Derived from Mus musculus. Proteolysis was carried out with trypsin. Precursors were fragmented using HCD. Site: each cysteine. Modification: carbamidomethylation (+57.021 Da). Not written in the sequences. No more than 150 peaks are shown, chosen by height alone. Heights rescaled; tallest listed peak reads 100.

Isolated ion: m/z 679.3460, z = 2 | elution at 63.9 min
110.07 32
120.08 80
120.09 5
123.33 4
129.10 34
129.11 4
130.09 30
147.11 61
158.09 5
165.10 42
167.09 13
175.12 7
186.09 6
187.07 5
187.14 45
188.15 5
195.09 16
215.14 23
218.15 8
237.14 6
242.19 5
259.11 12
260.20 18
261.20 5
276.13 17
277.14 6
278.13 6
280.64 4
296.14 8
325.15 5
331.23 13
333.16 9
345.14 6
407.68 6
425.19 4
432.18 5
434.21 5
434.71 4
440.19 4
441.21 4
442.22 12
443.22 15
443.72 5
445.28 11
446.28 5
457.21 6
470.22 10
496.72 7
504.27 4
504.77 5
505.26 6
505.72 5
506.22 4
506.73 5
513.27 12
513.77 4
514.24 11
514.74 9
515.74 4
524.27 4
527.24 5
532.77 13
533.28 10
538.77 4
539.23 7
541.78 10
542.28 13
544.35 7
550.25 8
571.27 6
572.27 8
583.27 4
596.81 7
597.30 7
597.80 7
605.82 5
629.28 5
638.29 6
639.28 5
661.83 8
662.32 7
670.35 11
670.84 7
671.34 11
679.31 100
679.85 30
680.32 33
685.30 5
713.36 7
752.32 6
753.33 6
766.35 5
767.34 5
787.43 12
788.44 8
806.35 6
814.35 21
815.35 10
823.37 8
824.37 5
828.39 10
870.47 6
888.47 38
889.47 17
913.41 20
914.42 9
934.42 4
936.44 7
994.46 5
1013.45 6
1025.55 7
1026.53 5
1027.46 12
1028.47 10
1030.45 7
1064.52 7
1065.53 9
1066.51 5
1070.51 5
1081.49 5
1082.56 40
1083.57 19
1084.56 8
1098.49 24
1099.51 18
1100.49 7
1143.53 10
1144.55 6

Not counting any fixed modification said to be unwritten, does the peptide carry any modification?
No, none.

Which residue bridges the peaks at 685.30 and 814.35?
They sit 129.05 apart, and that matches glutamate (E) (residue mass 129.04).

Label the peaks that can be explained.
147.11 → y1
260.20 → y2
331.23 → y3
445.28 → y4
544.35 → y5
787.43 → y7
888.47 → y8
1025.55 → y9
513.27 → y9(2+)
1082.56 → y10
541.78 → y10(2+)
605.82 → y11(2+)
276.13 → b2
333.16 → b3
470.22 → b4
571.27 → b5
685.30 → b6
814.35 → b7
407.68 → b7(2+)
913.41 → b8
457.21 → b8(2+)
1027.46 → b9
514.24 → b9(2+)
1098.49 → b10
129.10 → y1-H2O
130.09 → y1-NH3
242.19 → y2-H2O
870.47 → y8-H2O
504.27 → y9-H2O(2+)
504.77 → y9-NH3(2+)
1065.53 → y10-NH3
532.77 → y10-H2O(2+)
596.81 → y11-H2O(2+)
597.30 → y11-NH3(2+)
259.11 → b2-NH3
505.72 → b9-NH3(2+)
1081.49 → b10-NH3
442.22 → a4
670.35 → p-H2O(2+)
670.84 → p-NH3(2+)
167.09 → internal-GH-CO
195.09 → internal-GH
278.13 → internal-GHT-H2O
296.14 → internal-GHT
345.14 → internal-TNE
110.07 → imm. H
120.08 → imm. F
261.20 → y2 isotope
277.14 → b2 isotope
446.28 → y4 isotope
506.22 → b9-NH3(2+) isotope
513.77 → y9(2+) isotope
514.74 → b9(2+) isotope
533.28 → y10-H2O(2+) isotope
542.28 → y10(2+) isotope
597.80 → y11-NH3(2+) isotope
788.44 → y7 isotope
815.35 → b7 isotope
889.47 → y8 isotope
914.42 → b8 isotope
1028.47 → b9 isotope
1083.57 → y10 isotope

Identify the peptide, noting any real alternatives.
#1 FQGHTNEVNAIK: near certain, 99%

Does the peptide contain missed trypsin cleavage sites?
None.